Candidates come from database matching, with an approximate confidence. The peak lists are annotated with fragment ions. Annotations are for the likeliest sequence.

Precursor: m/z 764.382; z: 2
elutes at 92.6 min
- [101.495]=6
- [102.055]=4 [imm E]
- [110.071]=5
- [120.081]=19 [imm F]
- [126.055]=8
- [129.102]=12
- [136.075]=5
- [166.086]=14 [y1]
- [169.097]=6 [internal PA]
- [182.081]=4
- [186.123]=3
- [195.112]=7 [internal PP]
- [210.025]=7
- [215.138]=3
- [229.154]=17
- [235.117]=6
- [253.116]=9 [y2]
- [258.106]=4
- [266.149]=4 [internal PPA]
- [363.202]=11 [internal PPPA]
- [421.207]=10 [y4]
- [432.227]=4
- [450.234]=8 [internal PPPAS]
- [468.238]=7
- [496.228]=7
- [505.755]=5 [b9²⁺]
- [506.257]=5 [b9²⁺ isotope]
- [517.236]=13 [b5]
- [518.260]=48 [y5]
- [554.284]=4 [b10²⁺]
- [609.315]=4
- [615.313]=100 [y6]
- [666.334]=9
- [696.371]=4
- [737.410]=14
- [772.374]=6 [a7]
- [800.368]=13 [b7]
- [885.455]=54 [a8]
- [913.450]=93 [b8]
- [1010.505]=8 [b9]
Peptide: SSRGEPWLPPPASF [confident, 99%]
Calculated monoisotopic mass: 1526.7518 Da
Intensity explained: 78%
Bonds covered: 7 of 13
Source protein: Isoform 4 of Myelin-associated oligodendrocyte basic protein (MOBP, Q13875-4)
Location: 76-89
Organism: Homo sapiens
Stretches of unproven order: S1-E5, P6-W7, P11-A12

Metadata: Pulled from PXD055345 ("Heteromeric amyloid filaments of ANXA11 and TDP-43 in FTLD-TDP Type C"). The sample analysed here came from Homo sapiens. Conditions of this sample: material: prefrontal cortex, sarkosyl-insoluble filament extract; clinical group: FTLD-TDP type C; extract: sarkosyl-insoluble, chymotrypsin digest; fraction: 1. Digestion enzyme: chymotrypsin. The instrument in this experiment was Q Exactive Plus; ions were fragmented by HCD.